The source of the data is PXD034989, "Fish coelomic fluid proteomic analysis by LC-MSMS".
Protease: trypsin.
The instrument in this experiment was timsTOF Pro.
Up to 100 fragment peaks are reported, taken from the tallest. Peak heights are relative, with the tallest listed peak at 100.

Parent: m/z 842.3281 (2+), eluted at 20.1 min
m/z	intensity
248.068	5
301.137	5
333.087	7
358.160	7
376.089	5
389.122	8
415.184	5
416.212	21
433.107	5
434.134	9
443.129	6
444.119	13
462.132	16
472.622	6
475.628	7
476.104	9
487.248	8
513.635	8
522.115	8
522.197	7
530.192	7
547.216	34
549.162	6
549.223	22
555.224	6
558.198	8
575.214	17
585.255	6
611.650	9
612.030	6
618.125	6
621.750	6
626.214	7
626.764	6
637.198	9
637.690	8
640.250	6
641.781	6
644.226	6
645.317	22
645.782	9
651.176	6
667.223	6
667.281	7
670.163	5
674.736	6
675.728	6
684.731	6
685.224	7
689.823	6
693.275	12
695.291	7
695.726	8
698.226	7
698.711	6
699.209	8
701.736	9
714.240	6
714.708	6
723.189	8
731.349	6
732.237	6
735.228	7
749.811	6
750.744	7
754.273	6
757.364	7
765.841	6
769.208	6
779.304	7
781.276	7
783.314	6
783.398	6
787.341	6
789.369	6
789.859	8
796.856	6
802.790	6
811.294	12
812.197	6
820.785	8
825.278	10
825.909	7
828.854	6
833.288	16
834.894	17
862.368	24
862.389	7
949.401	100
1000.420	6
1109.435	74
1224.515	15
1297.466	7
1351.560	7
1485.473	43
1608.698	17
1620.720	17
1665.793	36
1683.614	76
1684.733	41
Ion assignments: 416.212 y(4), 487.248 y(5) +A, 645.317 y(7) +TG, 862.368 y(9) +GC(+57.02), 949.401 y(10) +S, 1109.435 y(11) +C(+57.02), 555.224 y(11)++, 1351.560 y(13) +EL, 333.087 b(3) +GC(+57.02)D, 462.132 b(4) +E, 575.214 b(5) +L, 787.341 y(8)-H2O, 667.281 y(13)-H2O++, 444.119 b(4)-H2O, 434.134 a(4), 547.216 a(5), 358.160 int DEL
Candidate: GC(+57.02)DELC(+57.02)SGC(+57.02)TGAGPDK
Match probability: 99%
Mods: carbamidomethylation on C2, carbamidomethylation on C6 and carbamidomethylation on C9
Theoretical neutral mass: 1682.6335 Da
Precursor mass error: +4.9 ppm
Neutral mass: 1682.642 Da